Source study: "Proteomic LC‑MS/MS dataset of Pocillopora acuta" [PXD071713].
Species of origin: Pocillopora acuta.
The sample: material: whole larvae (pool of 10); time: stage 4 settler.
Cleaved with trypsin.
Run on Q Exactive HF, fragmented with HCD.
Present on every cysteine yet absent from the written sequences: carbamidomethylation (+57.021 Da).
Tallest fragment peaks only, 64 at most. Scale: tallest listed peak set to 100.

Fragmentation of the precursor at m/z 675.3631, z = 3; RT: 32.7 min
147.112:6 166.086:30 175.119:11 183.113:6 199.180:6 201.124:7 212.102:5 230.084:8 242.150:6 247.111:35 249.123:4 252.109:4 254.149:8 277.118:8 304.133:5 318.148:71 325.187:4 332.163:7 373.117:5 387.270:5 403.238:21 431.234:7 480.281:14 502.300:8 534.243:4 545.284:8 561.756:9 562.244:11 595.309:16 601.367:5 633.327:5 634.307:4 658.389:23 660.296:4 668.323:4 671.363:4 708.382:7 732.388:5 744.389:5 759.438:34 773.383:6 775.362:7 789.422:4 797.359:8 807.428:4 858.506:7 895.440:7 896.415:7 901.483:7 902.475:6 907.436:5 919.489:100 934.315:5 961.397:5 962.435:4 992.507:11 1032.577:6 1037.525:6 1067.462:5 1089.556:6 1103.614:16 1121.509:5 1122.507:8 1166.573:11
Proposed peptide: LQVEHTVTEEVTGVDLVR
Estimated probability: 99%
PTMs: none
Formula: C87H146N24O31
Calculated mass: 2023.0586 Da
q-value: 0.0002
Observed mass: 2023.067 Da
Residues the ladder does not order: L1-Q2, V3-V7, T8-E9, L16-V17
Assigned peaks:
759.438,y7
658.389,y6
1166.573,b10
175.119,y1
502.300,y4
858.506,y8
242.150,b2
1037.525,b9
601.367,y5
387.270,y3
633.327,b11^2+
789.422,b7-H2O
807.428,b7
Looks chimeric with: HNYFPCDPPYVTDELR (3+), giving b2 252.109, b4 562.244, y6 732.388, y8 992.507, y9 1089.556